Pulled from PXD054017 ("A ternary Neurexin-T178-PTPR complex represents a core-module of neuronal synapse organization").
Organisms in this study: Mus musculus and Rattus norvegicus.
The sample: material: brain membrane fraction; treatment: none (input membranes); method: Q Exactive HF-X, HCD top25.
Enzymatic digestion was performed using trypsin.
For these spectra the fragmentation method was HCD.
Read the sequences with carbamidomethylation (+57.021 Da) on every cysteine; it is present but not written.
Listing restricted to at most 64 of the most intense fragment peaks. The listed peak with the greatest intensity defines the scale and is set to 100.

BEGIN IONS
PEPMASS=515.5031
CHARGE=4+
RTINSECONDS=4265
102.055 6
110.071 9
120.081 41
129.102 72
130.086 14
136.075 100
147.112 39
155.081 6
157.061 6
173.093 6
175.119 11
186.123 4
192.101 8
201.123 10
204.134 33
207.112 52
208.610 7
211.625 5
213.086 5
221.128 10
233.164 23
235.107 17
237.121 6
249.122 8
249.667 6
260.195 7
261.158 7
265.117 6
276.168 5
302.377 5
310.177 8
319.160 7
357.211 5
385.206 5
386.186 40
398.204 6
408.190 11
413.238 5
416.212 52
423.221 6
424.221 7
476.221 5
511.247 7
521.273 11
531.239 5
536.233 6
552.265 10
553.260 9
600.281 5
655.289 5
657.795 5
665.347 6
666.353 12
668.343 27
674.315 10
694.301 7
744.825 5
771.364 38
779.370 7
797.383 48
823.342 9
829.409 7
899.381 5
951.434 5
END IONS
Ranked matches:
1. LKDLTSSDTFKEYDPDGK: near certain
Modifications: none
Backbone bonds with an ion: 12 of 17
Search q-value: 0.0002
Precursor neutral mass: 2057.983 Da
Residues the ladder does not order: L1-D3, L4-T5, T9-F10
Peaks accounted for:
mz,ion
147.11,y(1)+
204.13,y(2)+
319.16,y(3)+
416.21,y(4)+
208.61,y(4)++
531.24,y(5)+
694.30,y(6)+
823.34,y(7)+
951.43,y(8)+
476.22,y(8)++
600.28,y(10)++
657.80,y(11)++
744.83,y(13)++
357.21,b(3)+
129.10,y(1)-H2O+
130.09,y(1)-NH3+
186.12,y(2)-H2O+
398.20,y(4)-H2O+
511.25,parent-NH3++++
536.23,int KEYD
102.06,immonium E
120.08,immonium F
136.08,immonium Y